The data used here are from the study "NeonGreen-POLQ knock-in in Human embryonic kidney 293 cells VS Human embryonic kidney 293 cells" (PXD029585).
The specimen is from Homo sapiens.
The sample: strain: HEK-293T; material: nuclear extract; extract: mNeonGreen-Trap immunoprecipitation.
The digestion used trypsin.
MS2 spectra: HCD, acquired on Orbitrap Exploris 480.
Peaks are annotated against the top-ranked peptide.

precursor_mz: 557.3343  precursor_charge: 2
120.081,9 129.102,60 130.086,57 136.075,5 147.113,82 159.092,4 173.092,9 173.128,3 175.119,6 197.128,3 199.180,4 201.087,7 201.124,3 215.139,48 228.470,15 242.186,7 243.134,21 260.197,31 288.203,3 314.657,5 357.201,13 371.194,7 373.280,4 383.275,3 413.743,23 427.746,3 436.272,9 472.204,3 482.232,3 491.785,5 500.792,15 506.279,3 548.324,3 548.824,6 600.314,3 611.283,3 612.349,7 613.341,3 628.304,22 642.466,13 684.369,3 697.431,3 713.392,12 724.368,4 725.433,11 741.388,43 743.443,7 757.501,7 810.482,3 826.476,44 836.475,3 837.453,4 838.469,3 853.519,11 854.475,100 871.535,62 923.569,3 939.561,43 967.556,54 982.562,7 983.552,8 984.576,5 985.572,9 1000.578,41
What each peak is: y_1-H2O (129.102); y_1-NH3 (130.086); y_1 (147.113); a_2 (215.139); y_2-H2O (242.186); b_2 (243.134); y_2 (260.197); b_5 2+ (314.657); b_6 2+ (371.194); y_3 (373.280); int. RLL (383.275); y_7 2+ (436.272); b_4 (472.204); y_8-H2O 2+ (491.785); y_8 2+ (500.792); parent-H2O 2+ (548.324); parent-NH3 2+ (548.824); a_5 (600.314); b_5-NH3 (611.283); b_5 (628.304); y_5 (642.466); a_6 (713.392); b_6-NH3 (724.368); b_6 (741.388); y_6 (757.501); a_7 (826.476); b_7-NH3 (837.453); y_7-H2O (853.519); b_7 (854.475); y_7 (871.535); a_8 (939.561); b_8 (967.556); y_8-H2O (982.562); y_8-NH3 (983.552); y_8 (1000.578)
Sequence: LENDRLLLK
Estimated probability: 99%
Precursor mass error: -1.2 ppm | Backbone bonds with an ion: 8 of 8 | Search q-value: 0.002 | Protein: Lamin-B2 (LMNB2, Q03252) | Position in protein: 69-77 | Species: Homo sapiens | Stretches of unproven order: none